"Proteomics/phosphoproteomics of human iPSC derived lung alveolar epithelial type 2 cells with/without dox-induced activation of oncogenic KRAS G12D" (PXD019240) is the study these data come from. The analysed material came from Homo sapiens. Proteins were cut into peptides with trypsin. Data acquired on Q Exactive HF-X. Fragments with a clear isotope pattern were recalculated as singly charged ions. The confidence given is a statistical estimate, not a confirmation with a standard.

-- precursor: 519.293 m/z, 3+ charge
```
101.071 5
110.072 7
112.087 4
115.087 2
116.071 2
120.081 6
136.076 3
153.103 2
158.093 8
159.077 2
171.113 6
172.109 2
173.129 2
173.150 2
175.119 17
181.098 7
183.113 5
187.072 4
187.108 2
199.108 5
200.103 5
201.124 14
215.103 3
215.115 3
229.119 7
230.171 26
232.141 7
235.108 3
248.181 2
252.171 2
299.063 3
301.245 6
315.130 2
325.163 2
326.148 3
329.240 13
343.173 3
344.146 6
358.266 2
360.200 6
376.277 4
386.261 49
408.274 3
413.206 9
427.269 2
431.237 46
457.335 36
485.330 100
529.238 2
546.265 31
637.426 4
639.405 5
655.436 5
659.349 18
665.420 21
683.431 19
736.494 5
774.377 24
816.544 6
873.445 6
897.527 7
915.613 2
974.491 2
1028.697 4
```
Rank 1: [+229.1629]-VGVPTVDLDAQGR (confident, 99%)
PTMs: a TMT 6/10/11-plex tag on the N-terminus | Elemental formula: C64[13C]4H115N18[15N]O22 | Monoisotopic mass: 1554.8569 Da | Intensity explained: 88% | Backbone bonds with an ion: 12 of 12 | Source protein: RNA helicase aquarius (AQR, O60306) | Protein positions: 1126-1138 | Order not shown by the fragments: none
Fragment assignments: 485.330 -> b(3); 386.261 -> b(2); 431.237 -> y(4); 457.335 -> a(3); 546.265 -> y(5); 230.171 -> tag ion; 774.377 -> y(7); 665.420 -> b(5)-H2O; 683.431 -> b(5); 659.349 -> y(6); 175.119 -> y(1); 201.124 -> TV internal; 329.240 -> b(1); 413.206 -> PTVD internal; 158.093 -> y(1)-NH3; 229.119 -> DL internal; 181.098 -> PT-H2O internal; 897.527 -> b(7); 232.141 -> y(2); 301.245 -> a(1); 171.113 -> PT-CO internal; 360.200 -> y(3); 344.146 -> DLD internal; 873.445 -> y(8); 655.436 -> a(5); 101.071 -> Q immonium; 183.113 -> TV-H2O internal; 199.108 -> PT internal; 200.103 -> AQ internal; 187.072 -> DA internal; 112.087 -> R-NH3 immonium; 215.115 -> y(2)-NH3; 343.173 -> y(3)-NH3; 215.103 -> VD internal; 159.077 -> DA-CO internal; 358.266 -> a(2); 529.238 -> y(5)-NH3; 315.130 -> DAQ internal; 187.108 -> VD-CO internal; 172.109 -> AQ-CO internal; 974.491 -> y(9); 173.129 -> TV-CO internal